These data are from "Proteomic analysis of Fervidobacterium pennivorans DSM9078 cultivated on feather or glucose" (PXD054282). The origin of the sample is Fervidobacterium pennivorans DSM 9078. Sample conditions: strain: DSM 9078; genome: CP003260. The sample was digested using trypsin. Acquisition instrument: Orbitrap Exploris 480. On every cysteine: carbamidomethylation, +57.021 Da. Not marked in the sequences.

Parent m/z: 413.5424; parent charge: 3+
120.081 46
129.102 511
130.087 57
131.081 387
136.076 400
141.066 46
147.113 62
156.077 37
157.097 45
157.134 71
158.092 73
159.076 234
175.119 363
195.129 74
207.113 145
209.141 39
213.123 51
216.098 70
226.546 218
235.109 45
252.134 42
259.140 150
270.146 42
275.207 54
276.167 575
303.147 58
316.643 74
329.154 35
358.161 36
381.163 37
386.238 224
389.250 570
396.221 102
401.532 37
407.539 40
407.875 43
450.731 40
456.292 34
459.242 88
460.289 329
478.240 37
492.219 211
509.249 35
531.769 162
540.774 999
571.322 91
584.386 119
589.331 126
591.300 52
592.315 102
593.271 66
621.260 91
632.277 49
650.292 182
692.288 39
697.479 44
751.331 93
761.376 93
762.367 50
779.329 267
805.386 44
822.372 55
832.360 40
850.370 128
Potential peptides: {"GTYRGDEAITR": "99%"}
Modifications: none
Theoretical neutral mass: 1237.6051 Da
Mass error: +0.2 ppm
Share of listed intensity explained: 70%
Bonds covered: 9 of 10
Protein match: S-layer protein (Ferpe_1923, H9UEM9)
Residues: 49-59
Species: Fervidobacterium pennivorans
Residues the ladder does not order: G5-D6
Peak assignments:
120.081 46 none
129.102 511 none
130.087 57 none
131.081 387 a2
136.076 400 Y immonium
141.066 46 b2-H2O
147.113 62 none
156.077 37 none
157.097 45 none
157.134 71 none
158.092 73 y1-NH3
159.076 234 b2
175.119 363 y1
195.129 74 y3++
207.113 145 none
209.141 39 none
213.123 51 none
216.098 70 none
226.546 218 none
235.109 45 none
252.134 42 none
259.140 150 y2-NH3
270.146 42 none
275.207 54 none
276.167 575 y2
303.147 58 none
316.643 74 b6-H2O++
329.154 35 int. RGD
358.161 36 none
381.163 37 b7-H2O++
386.238 224 none
389.250 570 y3
396.221 102 none
401.532 37 none
407.539 40 p-H2O+++
407.875 43 p-H2O+++ isotope
450.731 40 y8-NH3++
456.292 34 none
459.242 88 y8++
460.289 329 y4
478.240 37 b4
492.219 211 int. YRGD
509.249 35 none
531.769 162 y9-H2O++
540.774 999 y9++
571.322 91 y5-H2O
584.386 119 none
589.331 126 y5
591.300 52 y10++
592.315 102 none
593.271 66 none
621.260 91 none
632.277 49 b6-H2O
650.292 182 b6
692.288 39 none
697.479 44 none
751.331 93 a7
761.376 93 y7
762.367 50 none
779.329 267 b7
805.386 44 none
822.372 55 a8
832.360 40 b8-H2O
850.370 128 b8